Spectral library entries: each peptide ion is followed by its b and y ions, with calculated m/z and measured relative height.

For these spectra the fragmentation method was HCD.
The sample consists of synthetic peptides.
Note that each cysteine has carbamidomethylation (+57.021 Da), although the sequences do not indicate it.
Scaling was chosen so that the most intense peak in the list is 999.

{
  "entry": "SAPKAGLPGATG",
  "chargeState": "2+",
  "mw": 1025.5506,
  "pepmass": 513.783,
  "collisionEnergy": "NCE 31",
  "masses": [159.076, 177.087, 248.124, 256.129, 305.146, 361.713, 390.224, 402.198, 425.743, 434.748, 455.261, 476.267, 512.283, 515.282, 625.367, 722.420, 771.436, 779.441, 850.478, 868.489],
  "heights": [450, 999, 40, 20, 20, 30, 90, 569, 480, 300, 50, 50, 40, 20, 350, 20, 40, 230, 470, 240],
  "annotation": ["b2", "y2", "y3", "b3", "y4", "b8++", "b9++", "y5", "b10++", "y10++", "b5", "b11++", "b6", "y6", "b7", "b8", "y9", "b9", "b10", "y10"]
}

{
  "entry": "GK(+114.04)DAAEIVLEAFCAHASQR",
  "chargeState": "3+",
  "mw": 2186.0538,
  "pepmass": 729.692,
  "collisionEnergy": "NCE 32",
  "masses": [175.119, 299.656, 300.167, 303.178, 335.175, 390.210, 415.194, 449.735, 461.247, 486.231, 488.725, 506.277, 524.243, 557.268, 570.798, 588.764, 598.306, 645.306, 669.343, 686.310, 694.841, 751.383, 799.394, 815.904, 829.373, 851.422, 886.941, 898.463, 944.455, 976.442, 1011.547, 1047.479, 1176.521, 1289.606, 1388.674, 1501.758, 1589.763],
  "heights": [210, 120, 390, 90, 40, 390, 460, 60, 519, 160, 190, 60, 280, 240, 50, 240, 579, 589, 519, 250, 529, 310, 330, 260, 799, 330, 200, 260, 370, 809, 70, 999, 779, 669, 400, 80, 70],
  "annotation": ["y1", "y5++", "b2", "y2", "y6++", "y3", "b3", "b8++", "y4", "b4", "y8++", "b9++", "y9++", "b5", "b10++", "y10++", "y5", "y11++", "y6", "b6", "y12++", "y13++", "b7", "y14++", "y7", "y15++", "y16++", "b8", "y17++", "y8", "b9", "y9", "y10", "y11", "y12", "y13", "b14"]
}

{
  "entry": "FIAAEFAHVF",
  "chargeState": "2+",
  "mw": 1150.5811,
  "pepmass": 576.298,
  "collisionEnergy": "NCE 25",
  "masses": [166.086, 261.160, 265.155, 332.197, 402.214, 403.234, 444.224, 473.251, 502.764, 620.319, 749.362, 750.382, 820.399, 891.436, 986.509, 1004.520],
  "heights": [549, 509, 30, 190, 70, 50, 30, 120, 20, 90, 130, 50, 230, 999, 40, 40],
  "annotation": ["y1", "b2", "y2", "b3", "y3", "b4", "b8++", "y4", "y9++", "y5", "y6", "b7", "y7", "y8", "b9", "y9"]
}

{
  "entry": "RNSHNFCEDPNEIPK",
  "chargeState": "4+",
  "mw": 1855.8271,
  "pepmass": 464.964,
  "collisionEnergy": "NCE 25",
  "masses": [147.113, 244.166, 248.125, 305.146, 349.147, 349.198, 357.250, 378.680, 458.696, 486.292, 495.242, 500.869, 523.217, 580.731, 600.335, 609.285, 629.257, 686.278, 697.388, 750.800, 756.354, 1160.454],
  "heights": [50, 360, 10, 100, 30, 360, 80, 160, 380, 120, 60, 20, 320, 999, 110, 60, 50, 70, 190, 70, 60, 20],
  "annotation": ["y1", "y2", "b4++", "b5++", "b8+++", "y6++", "y3", "b6++", "b7++", "y4", "b4", "b12+++", "b8++", "b9++", "y5", "b5", "b10++", "b11++", "y6", "b12++", "b6", "b9"]
}

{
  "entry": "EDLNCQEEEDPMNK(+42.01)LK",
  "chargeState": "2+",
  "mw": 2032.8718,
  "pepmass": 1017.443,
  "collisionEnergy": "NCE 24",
  "masses": [147.113, 245.077, 260.197, 358.161, 430.302, 472.204, 544.345, 632.234, 760.293, 772.439, 781.845, 838.866, 887.466, 887.848, 889.336, 895.408, 1016.508, 1145.551, 1147.421, 1262.448, 1274.593, 1402.652, 1562.682],
  "heights": [160, 70, 210, 40, 130, 130, 200, 150, 100, 999, 80, 120, 340, 40, 100, 120, 310, 350, 30, 150, 360, 170, 180],
  "annotation": ["y1", "b2", "y2", "b3", "y3", "b4", "y4", "b5", "b6", "y6", "y12++", "y13++", "y7", "b14++", "b7", "y14++", "y8", "y9", "b9", "b10", "y10", "y11", "y12"]
}

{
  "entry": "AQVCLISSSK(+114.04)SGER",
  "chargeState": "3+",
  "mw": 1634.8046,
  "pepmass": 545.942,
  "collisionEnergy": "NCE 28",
  "masses": [175.119, 200.103, 299.171, 304.162, 345.680, 361.183, 389.196, 432.712, 448.215, 459.202, 476.228, 532.770, 572.286, 589.312, 669.328, 685.370, 690.353, 718.862, 772.402, 777.385, 864.417, 951.449, 1064.533, 1177.617],
  "heights": [60, 929, 150, 20, 70, 140, 130, 140, 430, 60, 280, 170, 120, 150, 450, 50, 180, 589, 20, 210, 290, 999, 370, 190],
  "annotation": ["y1", "b2", "b3", "y2", "y5++", "y3", "y6++", "y7++", "y4", "b4", "y8++", "y9++", "b5", "y10++", "y11++", "b6", "y5", "y12++", "b7", "y6", "y7", "y8", "y9", "y10"]
}

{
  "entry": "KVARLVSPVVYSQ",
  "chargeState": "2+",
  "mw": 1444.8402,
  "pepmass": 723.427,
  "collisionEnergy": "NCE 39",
  "masses": [147.076, 228.171, 234.108, 334.234, 377.750, 397.172, 426.277, 455.309, 475.811, 525.345, 568.393, 667.461, 754.493, 851.546, 950.615, 1049.683, 1212.746, 1218.684, 1317.753],
  "heights": [909, 20, 999, 20, 90, 80, 450, 140, 320, 80, 60, 110, 160, 40, 460, 310, 50, 20, 10],
  "annotation": ["y1", "b2", "y2", "b6++", "b7++", "y3", "b8++", "b4", "b9++", "b10++", "b5", "b6", "b7", "b8", "b9", "b10", "b11", "y11", "y12"]
}

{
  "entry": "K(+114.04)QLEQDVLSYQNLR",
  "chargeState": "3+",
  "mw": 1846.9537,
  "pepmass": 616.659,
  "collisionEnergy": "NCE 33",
  "masses": [175.119, 288.203, 307.169, 347.188, 371.204, 402.246, 428.712, 447.246, 478.246, 484.288, 530.305, 578.304, 613.330, 693.368, 741.389, 780.400, 856.416, 893.484, 955.484, 992.552, 1068.568, 1107.579],
  "heights": [80, 30, 10, 30, 130, 120, 100, 10, 10, 110, 260, 20, 140, 330, 60, 999, 470, 559, 230, 30, 20, 30],
  "annotation": ["y1", "y2", "b4++", "y5++", "b2", "y3", "b6++", "y7++", "b7++", "b3", "y4", "b9++", "b4", "y5", "b5", "y6", "b6", "y7", "b7", "y8", "b8", "y9"]
}

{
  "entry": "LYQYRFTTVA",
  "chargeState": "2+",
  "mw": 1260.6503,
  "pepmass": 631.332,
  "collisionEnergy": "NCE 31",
  "masses": [189.123, 277.155, 290.171, 362.692, 391.219, 405.213, 436.227, 486.751, 537.274, 568.277, 574.790, 694.388, 724.378, 857.452, 871.446, 972.494, 985.510, 1073.542, 1148.573, 1172.610],
  "heights": [519, 480, 50, 10, 10, 200, 20, 60, 60, 40, 10, 150, 150, 500, 90, 200, 999, 669, 190, 50],
  "annotation": ["y2", "b2", "y3", "b5++", "y4", "b3", "b6++", "b7++", "b8++", "b4", "y9++", "y6", "b5", "y7", "b6", "b7", "y8", "b8", "y9", "b9"]
}